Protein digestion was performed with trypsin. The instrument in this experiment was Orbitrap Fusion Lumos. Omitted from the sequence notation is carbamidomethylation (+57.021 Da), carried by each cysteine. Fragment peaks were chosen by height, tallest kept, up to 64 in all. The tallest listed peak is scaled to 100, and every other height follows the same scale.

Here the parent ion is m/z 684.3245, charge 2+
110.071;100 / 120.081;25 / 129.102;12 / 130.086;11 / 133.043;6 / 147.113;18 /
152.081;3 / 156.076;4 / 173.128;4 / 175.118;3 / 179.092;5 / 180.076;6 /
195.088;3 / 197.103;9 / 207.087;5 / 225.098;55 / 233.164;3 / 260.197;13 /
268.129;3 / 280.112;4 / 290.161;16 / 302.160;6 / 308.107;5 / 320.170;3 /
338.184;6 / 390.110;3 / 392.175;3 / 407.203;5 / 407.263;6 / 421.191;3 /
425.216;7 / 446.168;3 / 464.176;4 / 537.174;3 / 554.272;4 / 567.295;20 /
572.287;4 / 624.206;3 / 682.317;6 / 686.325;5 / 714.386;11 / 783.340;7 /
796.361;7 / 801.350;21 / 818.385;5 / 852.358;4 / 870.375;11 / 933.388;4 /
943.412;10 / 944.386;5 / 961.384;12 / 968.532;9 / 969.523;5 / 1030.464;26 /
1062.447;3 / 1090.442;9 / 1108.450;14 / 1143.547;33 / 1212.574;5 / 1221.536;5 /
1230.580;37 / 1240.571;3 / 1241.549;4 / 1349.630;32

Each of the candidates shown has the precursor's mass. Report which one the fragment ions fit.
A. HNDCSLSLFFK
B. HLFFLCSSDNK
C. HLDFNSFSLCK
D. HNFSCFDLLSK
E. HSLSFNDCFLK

The peptide is HSLSFNDCFLK (E). Matched b and y ions by option: 3 for A, 3 for B, 3 for C, 3 for D and 18 for E.

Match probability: 99%
Assignments: 110.071 Imm-H | 225.098 b2 | 1230.580 y10 | 1143.547 y9 | 1030.464 y8 | 120.081 Imm-F | 801.350 b7 | 567.295 y4 | 147.113 y1 | 1108.450 b9 | 260.197 y2 | 129.102 y1-H2O | 961.384 b8 | 130.086 y1-NH3 | 197.103 a2 | 1090.442 b9-H2O | 783.340 b7-H2O | 796.361 y6 | 425.216 b4 | 338.184 b3 | 682.317 y5 | 133.043 Imm-C(cam) | 407.263 y3 | 207.087 b2-H2O | 686.325 b6 | 1221.536 b10 | 407.203 b4-H2O | 308.107 int. CF | 1212.574 y10-H2O | 464.176 int. SFND | 280.112 int. CF-CO | 933.388 a8 | 554.272 b5-H2O | 572.287 b5 | 392.175 b7-H2O++ | 390.110 int. NDC | 537.174 int. FNDC | 421.191 int. CFL | 320.170 b3-H2O